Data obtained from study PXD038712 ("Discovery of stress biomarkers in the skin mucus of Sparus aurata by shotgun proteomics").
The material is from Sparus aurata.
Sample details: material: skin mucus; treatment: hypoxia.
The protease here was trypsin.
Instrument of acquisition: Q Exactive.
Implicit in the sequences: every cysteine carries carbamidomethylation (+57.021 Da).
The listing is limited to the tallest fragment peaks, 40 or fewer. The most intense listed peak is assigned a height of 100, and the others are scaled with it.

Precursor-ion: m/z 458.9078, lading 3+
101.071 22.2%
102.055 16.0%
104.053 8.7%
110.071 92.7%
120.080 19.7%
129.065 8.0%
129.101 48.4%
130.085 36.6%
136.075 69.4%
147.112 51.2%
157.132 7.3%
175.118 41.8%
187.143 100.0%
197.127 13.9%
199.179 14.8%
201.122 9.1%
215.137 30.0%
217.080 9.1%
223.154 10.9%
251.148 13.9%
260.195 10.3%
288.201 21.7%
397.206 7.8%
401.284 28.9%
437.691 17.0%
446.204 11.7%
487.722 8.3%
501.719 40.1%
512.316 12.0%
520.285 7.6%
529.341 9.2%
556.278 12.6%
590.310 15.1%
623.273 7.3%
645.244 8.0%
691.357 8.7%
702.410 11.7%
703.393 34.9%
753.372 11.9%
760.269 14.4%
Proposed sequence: HLDEQHNQLLK (confidence 99%)
Molecular formula: C59H95N19O19
Precursor mass error: -2.6 ppm
Share of listed intensity explained: 51%
Bonds covered: 6 of 10
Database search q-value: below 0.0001
Protein match: non-specific serine/threonine protein kinase (STK10, A0A671X4Z8)
Position in protein: 972-982
Organism: Sparus aurata
Precursor neutral mass: 1373.702 Da
Ions assigned:
101.071 22.2% <imm Q>
102.055 16.0% <imm E>
104.053 8.7% <none>
110.071 92.7% <imm H>
120.080 19.7% <none>
129.065 8.0% <none>
129.101 48.4% <y1-H2O>
130.085 36.6% <y1-NH3>
136.075 69.4% <none>
147.112 51.2% <y1>
157.132 7.3% <none>
175.118 41.8% <none>
187.143 100.0% <y3(2+)>
197.127 13.9% <none>
199.179 14.8% <none>
201.122 9.1% <none>
215.137 30.0% <none>
217.080 9.1% <none>
223.154 10.9% <a2>
251.148 13.9% <b2>
260.195 10.3% <y2>
288.201 21.7% <none>
397.206 7.8% <none>
401.284 28.9% <none>
437.691 17.0% <b7(2+)>
446.204 11.7% <none>
487.722 8.3% <none>
501.719 40.1% <b8(2+)>
512.316 12.0% <none>
520.285 7.6% <none>
529.341 9.2% <none>
556.278 12.6% <none>
590.310 15.1% <none>
623.273 7.3% <b5>
645.244 8.0% <none>
691.357 8.7% <none>
702.410 11.7% <none>
703.393 34.9% <none>
753.372 11.9% <none>
760.269 14.4% <none>